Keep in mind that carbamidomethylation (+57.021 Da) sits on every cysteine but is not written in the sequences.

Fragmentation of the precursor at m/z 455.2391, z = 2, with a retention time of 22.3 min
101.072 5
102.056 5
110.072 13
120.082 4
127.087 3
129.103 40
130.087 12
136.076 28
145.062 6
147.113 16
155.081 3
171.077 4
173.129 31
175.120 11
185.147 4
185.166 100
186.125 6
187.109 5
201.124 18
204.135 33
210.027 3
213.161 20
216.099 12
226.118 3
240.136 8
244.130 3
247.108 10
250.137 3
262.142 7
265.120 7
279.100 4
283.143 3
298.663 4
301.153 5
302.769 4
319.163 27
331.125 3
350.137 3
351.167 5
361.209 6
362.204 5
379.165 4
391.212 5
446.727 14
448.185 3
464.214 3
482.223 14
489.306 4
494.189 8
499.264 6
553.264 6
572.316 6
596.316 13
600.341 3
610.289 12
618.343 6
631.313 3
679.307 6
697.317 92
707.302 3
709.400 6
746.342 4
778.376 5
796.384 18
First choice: IVSGAYDGK
Posterior probability: 99%
Theoretical neutral mass: 908.4603 Da; Backbone bonds with an ion: 8 of 8; Precursor neutral mass: 908.464 Da; Residues whose order the peaks leave open: none
Peaks accounted for:
- 147.11: y_1 +K
- 204.14: y_2 +G
- 319.16: y_3 +D
- 482.22: y_4 +Y
- 553.26: y_5 +A
- 610.29: y_6 +G
- 697.32: y_7 +S
- 796.38: y_8 +V
- 213.16: b_2 +IV
- 129.10: y_1-H2O
- 130.09: y_1-NH3
- 186.13: y_2-H2O
- 187.11: y_2-NH3
- 301.15: y_3-H2O
- 464.21: y_4-H2O
- 679.31: y_7-H2O
- 778.38: y_8-H2O
- 185.17: a_2
- 446.73: precursor-NH3++
- 145.06: int SG
- 216.10: int SGA
- 226.12: int VSG-H2O
- 244.13: int VSG
- 279.10: int YD
- 350.14: int AYD
- 379.17: int SGAY
- 136.08: Imm-Y

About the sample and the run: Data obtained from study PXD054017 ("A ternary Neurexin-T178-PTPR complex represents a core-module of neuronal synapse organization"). The study covers Mus musculus and Rattus norvegicus. Enzymatic digestion was performed using trypsin. Fragmentation type: HCD.